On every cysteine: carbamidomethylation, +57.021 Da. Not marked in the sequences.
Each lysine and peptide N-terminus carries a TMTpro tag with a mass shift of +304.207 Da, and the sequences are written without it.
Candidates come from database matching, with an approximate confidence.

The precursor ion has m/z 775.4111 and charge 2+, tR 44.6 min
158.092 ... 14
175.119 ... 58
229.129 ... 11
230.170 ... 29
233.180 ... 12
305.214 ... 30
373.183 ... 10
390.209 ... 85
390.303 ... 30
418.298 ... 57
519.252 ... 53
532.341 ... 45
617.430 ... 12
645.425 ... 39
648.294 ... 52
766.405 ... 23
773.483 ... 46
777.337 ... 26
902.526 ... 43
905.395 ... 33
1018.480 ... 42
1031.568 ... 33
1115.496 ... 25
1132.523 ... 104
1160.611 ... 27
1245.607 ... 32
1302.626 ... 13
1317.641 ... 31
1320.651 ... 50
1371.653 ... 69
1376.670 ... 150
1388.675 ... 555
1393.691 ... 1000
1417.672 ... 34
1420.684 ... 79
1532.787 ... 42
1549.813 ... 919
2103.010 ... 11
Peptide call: LNLQEEEGSAR
Match probability: 0.99
Mods: only the fixed ones
Chemical formula: C58[13C]7H109N17[15N]2O24
Calculated monoisotopic mass: 1548.8068 Da
Precursor error: +0.5 ppm
Matched intensity: 46%
Bonds covered: 8 of 10
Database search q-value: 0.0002
Precursor neutral mass: 1548.808 Da
Peak annotations:
158.092	y1-NH3
175.119	y1
229.129	y2-NH3
305.214	whole tag
373.183	y4-NH3
390.209	y4
390.303	a1
418.298	b1
519.252	y5
532.341	b2
617.430	a3
645.425	b3
648.294	y6
766.405	p-H2O++
773.483	b4
777.337	y7
902.526	b5
905.395	y8
1018.480	y9
1031.568	b6
1115.496	y10-NH3
1132.523	y10
1160.611	b7
1549.813	p

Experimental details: Sample organism: Rattus norvegicus. Sample details: material: hippocampus; time: young adult (8 weeks old at start); tmt mix: ethanol gavage and water gavage rats; fraction: 16. The proteins were cleaved with trypsin. Instrument = Q Exactive HF.